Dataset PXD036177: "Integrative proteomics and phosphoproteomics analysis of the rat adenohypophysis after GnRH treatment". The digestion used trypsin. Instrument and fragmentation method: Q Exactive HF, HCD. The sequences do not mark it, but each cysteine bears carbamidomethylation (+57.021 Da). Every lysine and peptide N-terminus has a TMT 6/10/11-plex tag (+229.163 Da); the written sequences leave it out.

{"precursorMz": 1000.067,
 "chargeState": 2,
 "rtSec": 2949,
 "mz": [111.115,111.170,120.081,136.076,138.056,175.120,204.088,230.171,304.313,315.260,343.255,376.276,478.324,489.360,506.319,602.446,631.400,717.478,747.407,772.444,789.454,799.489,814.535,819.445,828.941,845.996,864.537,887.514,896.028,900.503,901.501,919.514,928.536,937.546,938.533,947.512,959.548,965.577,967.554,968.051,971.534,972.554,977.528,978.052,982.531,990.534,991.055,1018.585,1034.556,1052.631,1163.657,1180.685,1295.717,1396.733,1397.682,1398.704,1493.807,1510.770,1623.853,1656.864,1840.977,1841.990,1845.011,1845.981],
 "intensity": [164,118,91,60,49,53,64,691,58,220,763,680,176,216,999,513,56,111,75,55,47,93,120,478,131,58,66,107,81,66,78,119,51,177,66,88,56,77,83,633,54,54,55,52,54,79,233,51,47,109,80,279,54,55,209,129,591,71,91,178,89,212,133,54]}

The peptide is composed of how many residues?
Residue count: 13.

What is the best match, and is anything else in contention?
LYPTDQSTFDLLK [very high]

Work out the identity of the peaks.
b2+ = 506.319, b1+ = 343.255, cleaved tag = 230.171, y1+ = 376.276, y11+ = 1493.807, y3+ = 602.446, b5+ = 819.445, y8+ = 1180.685, precursor-H2O++ = 991.055, a1+ = 315.260, y2+ = 489.360, b10+ = 1397.682, y12+ = 1656.864, a2+ = 478.324, y12++ = 828.941, a6+ = 919.514, y4+ = 717.478, y7+ = 1052.631, imm(F) = 120.081, b12+ = 1623.853, b6+ = 947.512, y8-NH3+ = 1163.657, y6+ = 965.577, y11++ = 747.407, b11+ = 1510.770, y5+ = 864.537, imm(Y) = 136.076, y9+ = 1295.717

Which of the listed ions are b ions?
b1, b2, b5, b6, b10, b11 and b12.

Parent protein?
Glucocorticoid receptor (Nr3c1, P06536), residues 204 to 216 (shared; other genes: 1).